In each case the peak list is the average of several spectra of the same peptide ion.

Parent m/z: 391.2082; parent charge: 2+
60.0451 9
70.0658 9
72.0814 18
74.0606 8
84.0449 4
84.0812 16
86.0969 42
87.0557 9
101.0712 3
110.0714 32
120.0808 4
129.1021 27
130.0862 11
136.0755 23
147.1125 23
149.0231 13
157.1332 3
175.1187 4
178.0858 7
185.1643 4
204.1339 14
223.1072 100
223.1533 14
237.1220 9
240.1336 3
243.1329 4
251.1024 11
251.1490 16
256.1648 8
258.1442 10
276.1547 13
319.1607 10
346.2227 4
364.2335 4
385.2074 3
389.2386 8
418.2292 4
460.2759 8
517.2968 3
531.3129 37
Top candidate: SYAALEK
Posterior probability: 99%
Monoisotopic mass: 780.4018 Da
Intensity explained: 64%
Cleavages seen: 5 of 6
Labelled peaks:
147.1125,y1+
276.1547,y2+
389.2386,y3+
460.2759,y4+
531.3129,y5+
251.1024,b2+
129.1021,y1-H2O+
130.0862,y1-NH3+
258.1442,y2-H2O+
60.0451,a1+
223.1072,a2+
243.1329,int. LE
256.1648,int. AAL
385.2074,int. AALE
84.0449,immonium E-H2O
84.0812,immonium K-NH3
86.0969,immonium L/I
136.0755,immonium Y

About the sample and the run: The biological material was derived from Escherichia coli. Peptides were fragmented with HCD.